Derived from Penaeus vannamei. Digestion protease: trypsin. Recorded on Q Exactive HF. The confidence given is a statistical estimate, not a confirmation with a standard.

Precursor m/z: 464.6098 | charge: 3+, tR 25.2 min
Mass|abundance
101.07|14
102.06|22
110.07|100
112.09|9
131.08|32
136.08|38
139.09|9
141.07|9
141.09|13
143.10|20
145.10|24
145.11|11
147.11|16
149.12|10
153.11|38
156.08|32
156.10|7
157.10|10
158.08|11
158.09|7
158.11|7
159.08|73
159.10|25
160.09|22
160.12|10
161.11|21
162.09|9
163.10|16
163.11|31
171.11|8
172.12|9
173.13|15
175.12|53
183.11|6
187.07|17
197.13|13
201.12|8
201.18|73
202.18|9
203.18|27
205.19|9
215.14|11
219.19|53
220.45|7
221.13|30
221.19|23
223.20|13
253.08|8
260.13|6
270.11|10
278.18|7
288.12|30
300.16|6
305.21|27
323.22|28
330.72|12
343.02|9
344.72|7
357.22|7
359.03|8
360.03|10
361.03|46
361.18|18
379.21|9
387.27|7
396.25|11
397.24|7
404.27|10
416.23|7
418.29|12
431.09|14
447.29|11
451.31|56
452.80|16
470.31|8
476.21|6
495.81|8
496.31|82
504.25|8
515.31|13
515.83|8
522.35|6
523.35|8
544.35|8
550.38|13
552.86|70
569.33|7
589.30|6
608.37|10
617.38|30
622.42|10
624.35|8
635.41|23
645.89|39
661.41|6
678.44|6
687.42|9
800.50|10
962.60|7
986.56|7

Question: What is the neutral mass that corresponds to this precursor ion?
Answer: 1390.808 Da [(m/z − 1.00728) × 3].

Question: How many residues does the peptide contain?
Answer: Its length is 10 residues.

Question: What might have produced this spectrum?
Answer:
* TGELSIRPSK(itraq8) | very high

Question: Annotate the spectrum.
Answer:
- imm(E), 102.06
- imm(R-NH3), 112.09
- a2, 131.08
- b2-H2O, 141.07
- b2, 159.08
- a3, 260.13
- b3-H2O, 270.11
- b3, 288.12
- int(GEL), 300.16
- int(SIR), 357.22
- b7 2+, 379.21
- y4 2+, 396.25
- y1, 451.31
- y5 2+, 452.80
- int(LSIR), 470.31
- y6 2+, 496.31
- y7-NH3 2+, 544.35
- y7 2+, 552.86
- y8-H2O 2+, 608.37
- y8 2+, 617.38
- y3, 635.41
- y9 2+, 645.89

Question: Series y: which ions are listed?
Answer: y1, y3, y4, y5, y6, y7, y8 and y9.

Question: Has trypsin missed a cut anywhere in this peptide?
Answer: No missed cleavages.